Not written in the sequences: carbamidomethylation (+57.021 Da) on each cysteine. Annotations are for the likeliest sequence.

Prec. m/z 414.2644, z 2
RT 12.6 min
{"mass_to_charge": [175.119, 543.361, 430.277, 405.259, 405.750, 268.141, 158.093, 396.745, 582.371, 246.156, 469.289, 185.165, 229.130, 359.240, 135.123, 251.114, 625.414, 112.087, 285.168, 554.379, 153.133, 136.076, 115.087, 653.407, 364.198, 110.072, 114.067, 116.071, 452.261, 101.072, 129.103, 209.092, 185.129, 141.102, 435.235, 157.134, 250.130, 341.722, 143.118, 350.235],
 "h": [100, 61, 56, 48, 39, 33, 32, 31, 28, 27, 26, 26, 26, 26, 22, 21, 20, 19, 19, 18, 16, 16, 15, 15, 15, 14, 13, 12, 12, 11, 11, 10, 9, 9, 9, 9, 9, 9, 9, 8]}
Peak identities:
175.119	y1 +R
246.156	y2 +A
359.240	y3 +I
430.277	y4 +A
543.361	y5 +I
350.235	y6^2+ +R
285.168	b2 +QR
469.289	b4 +IA
582.371	b5 +I
653.407	b6 +A
158.093	y1-NH3
229.130	y2-NH3
341.722	y6-NH3^2+
268.141	b2-NH3
452.261	b4-NH3
101.072	a1
554.379	a5
625.414	a6
405.259	prec-H2O^2+
405.750	prec-NH3^2+
157.134	internal IA-CO
185.129	internal IA
112.087	immonium R-NH3
Call: QRIAIAR (fairly confident) or QRLAIAR (doubtful)
Mass alone cannot separate the I and L versions.
Mods: none
Elemental formula: C35H66N14O9
Monoisotopic mass: 826.5137 Da
Precursor error: +0.6 ppm
Matched intensity: 72%
Bonds covered: 6 of 6
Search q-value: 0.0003
Observed mass: 826.514 Da
Order taken from the database: none

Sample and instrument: Sample from Mus musculus. Sample conditions: treatment: germ-free. The enzyme used for digestion was trypsin. These are HCD spectra.